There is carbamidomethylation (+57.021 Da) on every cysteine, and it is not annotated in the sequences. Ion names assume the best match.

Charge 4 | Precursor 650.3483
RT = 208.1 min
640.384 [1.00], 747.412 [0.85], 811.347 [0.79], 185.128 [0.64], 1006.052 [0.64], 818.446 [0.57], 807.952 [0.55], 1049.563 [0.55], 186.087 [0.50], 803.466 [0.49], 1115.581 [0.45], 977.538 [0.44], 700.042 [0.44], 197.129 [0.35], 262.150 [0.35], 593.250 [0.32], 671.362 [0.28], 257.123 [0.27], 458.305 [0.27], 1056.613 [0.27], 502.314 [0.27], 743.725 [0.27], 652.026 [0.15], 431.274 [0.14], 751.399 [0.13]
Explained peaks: 431.274 -> y4; 502.314 -> y5; 747.412 -> y8; 818.446 -> y9; 751.399 -> y15++; 807.952 -> y16++; 977.538 -> y19++; 652.026 -> y19+++; 1006.052 -> y20++; 1049.563 -> y21++; 700.042 -> y21+++; 743.725 -> y22+++; 185.128 -> b2; 186.087 -> int GQ; 257.123 -> int AGQ
Proposed peptide: LAGQMSGPELLDRLEGLAGSTAAGKR
Confidence in the match: good, 90%
Modified residues: none; Molecular formula: C109H188N34O37S; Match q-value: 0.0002; Protein match: Uncharacterized protein (PP_0509, Q88QI3); Organism: Pseudomonas putida; Residues the ladder does not order: L1-A2, G3-Q4, P8-L10, D12-L17, G19-T21, A23-R26

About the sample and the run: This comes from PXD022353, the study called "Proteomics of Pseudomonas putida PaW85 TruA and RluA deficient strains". Biological source: Pseudomonas putida KT2440. Recorded for this sample: strain: PaW85 (KT2440 isogenic); material: whole cells; genotype: wild type; medium: M9 glucose + casamino acids; time: mid-log phase. Proteins were proteolysed with trypsin. Data were collected on LTQ Orbitrap XL.